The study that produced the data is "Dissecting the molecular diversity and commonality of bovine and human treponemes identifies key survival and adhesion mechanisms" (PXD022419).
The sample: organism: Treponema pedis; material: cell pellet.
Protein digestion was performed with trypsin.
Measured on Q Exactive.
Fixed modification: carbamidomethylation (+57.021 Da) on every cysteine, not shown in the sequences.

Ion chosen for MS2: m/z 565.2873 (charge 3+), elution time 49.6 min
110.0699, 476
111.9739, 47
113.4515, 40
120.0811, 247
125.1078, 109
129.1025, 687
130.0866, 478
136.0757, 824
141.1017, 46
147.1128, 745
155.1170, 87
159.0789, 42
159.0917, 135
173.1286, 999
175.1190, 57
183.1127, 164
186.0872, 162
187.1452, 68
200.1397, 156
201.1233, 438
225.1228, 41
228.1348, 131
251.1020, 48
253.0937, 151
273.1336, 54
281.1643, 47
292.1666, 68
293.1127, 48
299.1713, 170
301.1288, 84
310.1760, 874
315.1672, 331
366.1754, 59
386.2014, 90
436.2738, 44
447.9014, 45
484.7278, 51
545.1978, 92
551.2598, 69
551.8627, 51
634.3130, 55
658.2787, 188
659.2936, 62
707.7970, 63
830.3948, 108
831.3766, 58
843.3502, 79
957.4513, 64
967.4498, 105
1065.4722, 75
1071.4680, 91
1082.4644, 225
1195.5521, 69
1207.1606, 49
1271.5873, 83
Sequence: LSINALDHYELDYK
Match confidence: very high, 99%
Other candidates: none in contention
Modified residues: none; Error: +2.5 ppm; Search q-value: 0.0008; Protein: Treponemal membrane protein (TPE_0311, S5ZJS7); Precursor neutral mass: 1692.840 Da
Fragment ions:
110.0699, 476 = immonium H
111.9739, 47 = n/a
113.4515, 40 = n/a
120.0811, 247 = n/a
125.1078, 109 = n/a
129.1025, 687 = y1-18
130.0866, 478 = y1-17
136.0757, 824 = immonium Y
141.1017, 46 = n/a
147.1128, 745 = y1
155.1170, 87 = n/a
159.0789, 42 = n/a
159.0917, 135 = n/a
173.1286, 999 = a2
175.1190, 57 = n/a
183.1127, 164 = b2-18
186.0872, 162 = NA internal
187.1452, 68 = n/a
200.1397, 156 = IN-28 internal
201.1233, 438 = b2
225.1228, 41 = n/a
228.1348, 131 = IN internal
251.1020, 48 = n/a
253.0937, 151 = DH internal
273.1336, 54 = HY-28 internal
281.1643, 47 = n/a
292.1666, 68 = y2-18
293.1127, 48 = YE internal
299.1713, 170 = INA internal
301.1288, 84 = HY internal
310.1760, 874 = y2
315.1672, 331 = SIN internal
366.1754, 59 = LDH internal
386.2014, 90 = SINA internal
436.2738, 44 = n/a
447.9014, 45 = n/a
484.7278, 51 = n/a
545.1978, 92 = DHYE internal
551.2598, 69 = n/a
551.8627, 51 = n/a
634.3130, 55 = n/a
658.2787, 188 = n/a
659.2936, 62 = n/a
707.7970, 63 = n/a
830.3948, 108 = y6
831.3766, 58 = n/a
843.3502, 79 = n/a
957.4513, 64 = n/a
967.4498, 105 = y7
1065.4722, 75 = n/a
1071.4680, 91 = n/a
1082.4644, 225 = n/a
1195.5521, 69 = y9
1207.1606, 49 = n/a
1271.5873, 83 = n/a